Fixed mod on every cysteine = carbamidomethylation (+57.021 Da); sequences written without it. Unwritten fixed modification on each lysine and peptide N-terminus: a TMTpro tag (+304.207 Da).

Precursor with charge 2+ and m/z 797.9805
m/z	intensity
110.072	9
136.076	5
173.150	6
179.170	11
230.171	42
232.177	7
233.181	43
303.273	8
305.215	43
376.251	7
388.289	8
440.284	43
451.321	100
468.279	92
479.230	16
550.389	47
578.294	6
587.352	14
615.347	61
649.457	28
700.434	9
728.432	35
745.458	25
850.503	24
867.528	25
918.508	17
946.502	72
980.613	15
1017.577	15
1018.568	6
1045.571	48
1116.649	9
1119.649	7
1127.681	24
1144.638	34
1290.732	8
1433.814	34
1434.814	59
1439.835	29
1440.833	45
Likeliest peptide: YFLW(diox)VVK
Reliability: 90%
Runners-up: none in contention
Mods: dioxidation on W4
Molecular formula: C67[13C]14H121N11[15N]4O17
Monoisotopic mass: 1593.9416 Da
Mass error: +3.0 ppm
Matched intensity: 68%
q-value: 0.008
Stretches of unproven order: none
Fragment ions:
m/z 451.321: y1
m/z 468.279: b1
m/z 946.502: b4
m/z 615.347: b2
m/z 1045.571: b5
m/z 550.389: y2
m/z 305.215: intact tag
m/z 440.284: a1
m/z 728.432: b3
m/z 1144.638: b6
m/z 649.457: y3
m/z 867.528: y4
m/z 850.503: y4-17
m/z 1127.681: y6
m/z 918.508: a4
m/z 479.230: FLW(diox) internal
m/z 980.613: y5
m/z 1017.577: a5
m/z 587.352: a2
m/z 1116.649: a6
m/z 700.434: a3
m/z 136.076: immonium Y

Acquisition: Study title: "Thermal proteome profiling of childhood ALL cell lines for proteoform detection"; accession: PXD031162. Taxon: Homo sapiens. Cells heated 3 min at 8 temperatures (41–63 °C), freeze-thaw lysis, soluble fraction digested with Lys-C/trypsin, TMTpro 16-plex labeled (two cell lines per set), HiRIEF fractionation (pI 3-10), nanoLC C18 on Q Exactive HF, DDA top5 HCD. Digestion protease: trypsin. Spectra were acquired by HCD fragmentation; the instrument was Q Exactive HF.